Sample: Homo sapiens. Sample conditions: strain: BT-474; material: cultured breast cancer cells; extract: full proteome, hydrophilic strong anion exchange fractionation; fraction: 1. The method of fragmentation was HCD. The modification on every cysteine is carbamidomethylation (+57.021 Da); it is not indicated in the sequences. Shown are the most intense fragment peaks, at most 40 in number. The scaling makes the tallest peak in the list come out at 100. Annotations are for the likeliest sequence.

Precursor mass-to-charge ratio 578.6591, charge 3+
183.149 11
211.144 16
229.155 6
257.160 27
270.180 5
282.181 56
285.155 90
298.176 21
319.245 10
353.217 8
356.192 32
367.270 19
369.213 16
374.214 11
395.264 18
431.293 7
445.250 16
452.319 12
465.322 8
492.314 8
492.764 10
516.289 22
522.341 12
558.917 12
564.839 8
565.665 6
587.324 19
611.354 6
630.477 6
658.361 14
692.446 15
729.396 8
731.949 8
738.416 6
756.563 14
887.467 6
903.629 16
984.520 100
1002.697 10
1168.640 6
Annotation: {"internal PL-CO": 183.149, "internal PL": 211.144, "a3": 257.160, "internal LAP": 282.181, "b3": 285.155, "internal IPS": 298.176, "internal ALAP": 353.217, "b4": 356.192, "internal AIPS": 369.213, "y4": 374.214, "internal LAPL": 395.264, "y5": 445.250, "internal PLAIP": 492.314, "y12²⁺": 492.764, "y6": 516.289, "y7": 587.324, "y8": 658.361, "y9": 729.396, "y11": 887.467, "y12": 984.520, "y14": 1168.640}
Sequence: [+43.0058]-GALAPLAIPSAAAAAAAAGR - near certain, 99%
Mods: carbamylation on the N-terminus
Calculated mass: 1732.9584 Da
Precursor error: -1.7 ppm
From protein: Polypyrimidine tract-binding protein 1 (PTBP1, P26599)
Protein positions: 332-351
Organism: Homo sapiens
Measured neutral mass: 1732.955 Da